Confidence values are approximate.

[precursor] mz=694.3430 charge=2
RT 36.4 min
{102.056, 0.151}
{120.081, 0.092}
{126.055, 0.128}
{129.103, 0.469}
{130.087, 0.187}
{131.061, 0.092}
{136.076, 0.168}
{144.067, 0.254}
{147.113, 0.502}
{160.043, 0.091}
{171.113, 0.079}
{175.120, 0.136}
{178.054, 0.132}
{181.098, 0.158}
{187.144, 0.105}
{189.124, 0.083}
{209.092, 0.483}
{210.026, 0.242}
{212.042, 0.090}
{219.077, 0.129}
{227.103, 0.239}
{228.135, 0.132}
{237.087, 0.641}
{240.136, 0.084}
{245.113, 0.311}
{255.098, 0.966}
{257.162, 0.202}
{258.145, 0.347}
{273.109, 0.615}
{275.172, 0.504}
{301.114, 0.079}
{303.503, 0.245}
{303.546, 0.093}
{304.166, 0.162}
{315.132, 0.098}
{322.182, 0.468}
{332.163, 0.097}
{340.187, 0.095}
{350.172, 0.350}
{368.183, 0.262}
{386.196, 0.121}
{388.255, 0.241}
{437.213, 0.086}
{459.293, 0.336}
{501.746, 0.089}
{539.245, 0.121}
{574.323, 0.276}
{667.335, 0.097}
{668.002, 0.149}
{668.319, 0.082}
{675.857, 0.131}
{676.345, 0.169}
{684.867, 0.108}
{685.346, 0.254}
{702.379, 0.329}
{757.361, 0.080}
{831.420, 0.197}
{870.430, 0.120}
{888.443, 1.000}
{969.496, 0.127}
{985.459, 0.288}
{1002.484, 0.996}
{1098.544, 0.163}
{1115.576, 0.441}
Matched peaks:
102.056 → imm E
129.103 → y1-H2O
130.087 → y1-NH3
144.067 → a1
147.113 → y1
228.135 → internal-LN
245.113 → a2
255.098 → b2-H2O
257.162 → y2-H2O
258.145 → y2-NH3
273.109 → b2
275.172 → y2
301.114 → internal-NGE
315.132 → internal-GEQ
368.183 → b3-H2O
386.196 → b3
388.255 → y3
459.293 → y4
501.746 → y9++
539.245 → b5-H2O
574.323 → y5
702.379 → y6
831.420 → y7
870.430 → y8-H2O
888.443 → y8
985.459 → y9-NH3
1002.484 → y9
1098.544 → y10-NH3
1115.576 → y10
Rank 1: (ac)-ETLNGEQDAIQK
Confidence: 90%
Modifications: acetylation on the N-terminus
Monoisotopic mass: 1386.6627 Da
Intensity explained: 62%
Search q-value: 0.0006
Measured neutral mass: 1386.671 Da

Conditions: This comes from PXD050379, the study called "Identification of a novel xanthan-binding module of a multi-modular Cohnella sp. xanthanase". Sample: Cohnella sp. Sample details: strain: 56 VKM B-36720; genome: JAZDQE000000000; material: culture supernatant (secretome); extract: in-gel tryptic digest. The enzyme used for digestion was trypsin. Setup: Q Exactive HF, HCD.